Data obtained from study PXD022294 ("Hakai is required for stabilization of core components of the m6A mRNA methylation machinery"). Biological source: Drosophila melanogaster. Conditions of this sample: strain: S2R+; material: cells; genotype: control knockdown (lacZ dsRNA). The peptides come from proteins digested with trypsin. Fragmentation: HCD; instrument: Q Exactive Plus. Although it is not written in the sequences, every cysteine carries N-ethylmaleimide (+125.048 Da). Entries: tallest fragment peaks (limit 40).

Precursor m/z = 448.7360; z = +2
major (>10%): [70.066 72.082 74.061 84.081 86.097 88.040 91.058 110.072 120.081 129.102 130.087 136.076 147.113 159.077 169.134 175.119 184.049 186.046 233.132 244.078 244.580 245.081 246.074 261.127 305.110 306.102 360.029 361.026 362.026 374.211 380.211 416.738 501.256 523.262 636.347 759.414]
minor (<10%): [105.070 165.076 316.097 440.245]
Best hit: M[Oxidation]LLGQYR
Confidence: probable
Also possible: n/a
Chemical formula: C39H65N11O11S
Calculated monoisotopic mass: 895.4586 Da
Precursor error: -1.3 ppm
Share of listed intensity explained: 27%
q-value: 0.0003
Source protein: Midasin (Dmel\CG13185, A8DYB0)
Protein's organism: Drosophila melanogaster
Order not fixed by the main ion series: M1-L2, G4-Y6
Peak labels:
175.119,y1
523.262,y4
636.347,y5
261.127,b2
374.211,b3
233.132,a2
416.738,p-CH4SO++
86.097,L/I immonium
136.076,Y immonium